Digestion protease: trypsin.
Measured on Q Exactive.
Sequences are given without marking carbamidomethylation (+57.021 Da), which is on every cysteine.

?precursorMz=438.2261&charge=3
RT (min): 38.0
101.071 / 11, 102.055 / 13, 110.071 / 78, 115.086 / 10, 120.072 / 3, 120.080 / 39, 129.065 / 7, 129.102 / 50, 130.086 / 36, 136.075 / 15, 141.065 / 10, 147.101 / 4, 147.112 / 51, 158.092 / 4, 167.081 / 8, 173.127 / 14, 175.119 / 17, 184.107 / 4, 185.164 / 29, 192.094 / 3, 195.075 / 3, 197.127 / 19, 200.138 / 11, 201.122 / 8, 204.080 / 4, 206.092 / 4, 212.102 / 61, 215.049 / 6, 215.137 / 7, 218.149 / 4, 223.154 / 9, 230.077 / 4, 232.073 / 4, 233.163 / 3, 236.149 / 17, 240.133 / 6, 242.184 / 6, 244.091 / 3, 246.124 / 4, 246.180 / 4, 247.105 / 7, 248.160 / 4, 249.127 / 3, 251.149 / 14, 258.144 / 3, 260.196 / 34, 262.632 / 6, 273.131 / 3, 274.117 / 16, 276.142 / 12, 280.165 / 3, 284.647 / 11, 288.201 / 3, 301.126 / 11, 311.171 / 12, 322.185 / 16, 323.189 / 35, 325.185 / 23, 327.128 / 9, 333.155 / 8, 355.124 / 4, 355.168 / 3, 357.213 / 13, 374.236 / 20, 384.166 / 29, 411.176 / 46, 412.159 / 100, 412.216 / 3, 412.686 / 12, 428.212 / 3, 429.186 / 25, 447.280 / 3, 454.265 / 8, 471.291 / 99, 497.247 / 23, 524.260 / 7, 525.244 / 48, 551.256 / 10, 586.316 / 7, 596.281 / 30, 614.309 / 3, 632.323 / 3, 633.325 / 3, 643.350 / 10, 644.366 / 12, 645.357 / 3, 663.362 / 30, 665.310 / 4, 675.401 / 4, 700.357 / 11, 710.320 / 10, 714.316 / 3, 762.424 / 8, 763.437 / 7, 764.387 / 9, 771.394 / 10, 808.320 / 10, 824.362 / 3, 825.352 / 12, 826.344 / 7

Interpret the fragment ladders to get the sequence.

A precursor at m/z 438.2261 with charge 3+ means a neutral mass of 1311.656 Da.

y series read C-terminus first; origin at water plus a proton (19.018):
y1 147.112: +128.094 = K
y2 260.196: +113.084 = L/I
y3 374.236: +114.040 = N
y4 471.291: +97.055 = P
y5 586.316: +115.025 = D
y6 700.357: +114.041 = N
y7 771.394: +71.037 = A
Final y -> MH+: 541.27 = a gap of unknown composition

The steps fix [541.27 Da]ANDPNLK, where a mass stands for residues that they leave open. Any L could be I.

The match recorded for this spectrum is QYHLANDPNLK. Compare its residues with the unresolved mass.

The gap of 541.27 is QYHL, calculated 541.265.
Total: 1311.657 Da calculated, 1311.656 Da from the precursor.

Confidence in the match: almost certain, 99%
Marked peaks:
m/z 412.159: b3-NH3
m/z 471.291: y4
m/z 110.071: imm(H)
m/z 212.102: int. PN
m/z 147.112: y1
m/z 129.102: y1-H2O
m/z 525.244: b4-NH3
m/z 411.176: b3-H2O
m/z 130.086: y1-NH3
m/z 260.196: y2
m/z 596.281: b5-NH3
m/z 429.186: b3
m/z 325.185: int. PNL
m/z 374.236: y3
m/z 236.149: y4^2
m/z 274.117: b2-H2O
m/z 322.185: int. HLA
m/z 136.075: imm(Y)
m/z 251.149: int. HL
m/z 357.213: y3-NH3
m/z 825.352: b7-NH3
m/z 412.686: b7-H2O^2
m/z 301.126: int. YH
m/z 700.357: y6
m/z 101.071: a1
m/z 710.320: b6-NH3
m/z 771.394: y7
m/z 327.128: int. NDP
m/z 223.154: int. HL-CO
m/z 454.265: y4-NH3
m/z 524.260: b4-H2O
m/z 586.316: y5
m/z 242.184: y2-H2O
m/z 262.632: b4-H2O^2
m/z 184.107: int. PN-CO
m/z 230.077: int. ND
m/z 206.092: b3-H2O^2
m/z 273.131: int. YH-CO
m/z 824.362: b7-H2O